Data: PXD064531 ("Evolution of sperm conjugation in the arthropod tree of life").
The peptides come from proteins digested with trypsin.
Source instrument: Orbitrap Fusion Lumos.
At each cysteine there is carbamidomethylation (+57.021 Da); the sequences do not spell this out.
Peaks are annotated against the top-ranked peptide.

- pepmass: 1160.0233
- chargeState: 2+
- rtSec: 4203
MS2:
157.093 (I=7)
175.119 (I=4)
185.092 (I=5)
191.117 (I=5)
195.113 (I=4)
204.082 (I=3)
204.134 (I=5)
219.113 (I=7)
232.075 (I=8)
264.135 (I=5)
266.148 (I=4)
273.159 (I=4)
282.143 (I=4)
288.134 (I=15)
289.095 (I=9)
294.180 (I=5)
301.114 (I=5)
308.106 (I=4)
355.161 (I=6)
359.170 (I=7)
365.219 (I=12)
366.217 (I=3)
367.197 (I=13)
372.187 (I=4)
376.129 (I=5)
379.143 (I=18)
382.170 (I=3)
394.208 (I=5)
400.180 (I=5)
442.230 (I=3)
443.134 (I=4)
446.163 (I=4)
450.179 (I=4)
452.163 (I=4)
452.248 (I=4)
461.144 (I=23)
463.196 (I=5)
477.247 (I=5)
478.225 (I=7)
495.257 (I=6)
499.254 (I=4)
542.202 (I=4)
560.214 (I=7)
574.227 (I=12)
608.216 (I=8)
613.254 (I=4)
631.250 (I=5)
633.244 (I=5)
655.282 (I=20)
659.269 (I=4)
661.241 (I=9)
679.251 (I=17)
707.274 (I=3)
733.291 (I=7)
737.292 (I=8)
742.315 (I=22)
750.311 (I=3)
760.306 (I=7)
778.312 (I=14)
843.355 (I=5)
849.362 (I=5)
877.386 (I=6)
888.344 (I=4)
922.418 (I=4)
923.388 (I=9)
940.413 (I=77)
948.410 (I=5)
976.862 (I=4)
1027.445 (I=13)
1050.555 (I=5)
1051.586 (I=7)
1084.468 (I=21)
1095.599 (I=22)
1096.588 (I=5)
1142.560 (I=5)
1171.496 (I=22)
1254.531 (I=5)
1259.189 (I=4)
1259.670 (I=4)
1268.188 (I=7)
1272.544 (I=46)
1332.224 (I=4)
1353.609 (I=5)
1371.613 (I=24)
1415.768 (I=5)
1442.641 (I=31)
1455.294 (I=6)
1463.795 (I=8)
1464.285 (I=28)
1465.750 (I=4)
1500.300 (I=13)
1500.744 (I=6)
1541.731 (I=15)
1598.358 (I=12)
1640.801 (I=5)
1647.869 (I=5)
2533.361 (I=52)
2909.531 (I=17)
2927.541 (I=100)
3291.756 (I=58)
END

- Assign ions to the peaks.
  [(185.09, "int SP"), (191.12, "a_2"), (204.13, "y_2"), (219.11, "b_2"), (232.08, "int CA"), (289.10, "int CQ"), (301.11, "int AGGD"), (308.11, "int FC"), (367.20, "y_3"), (376.13, "int SCQ"), (379.14, "b_3"), (450.18, "b_4"), (478.23, "y_4-17"), (495.26, "y_4"), (574.23, "int PTSCQ"), (655.28, "y_5"), (661.24, "b_7-18"), (679.25, "b_7"), (737.29, "int PTSCQY"), (742.32, "y_6"), (760.31, "b_8-18"), (778.31, "b_8"), (843.36, "y_7"), (877.39, "b_9"), (922.42, "y_8-18"), (923.39, "y_8-17"), (940.41, "y_8"), (948.41, "b_10"), (1027.45, "y_9"), (1084.47, "y_10"), (1171.50, "y_11"), (1254.53, "y_12-18"), (1272.54, "y_12"), (1353.61, "y_13-18"), (1371.61, "y_13"), (1442.64, "y_14"), (1541.73, "y_15"), (1640.80, "y_16")]

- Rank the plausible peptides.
  AFCAGGDVVAVTSGSPTSCQYGK (0.99)

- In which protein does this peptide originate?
  3-hydroxyisobutyryl-CoA hydrolase, mitochondrial (g.31990, A0A1B6H0K1, Cuerna arida), residues 90 to 112.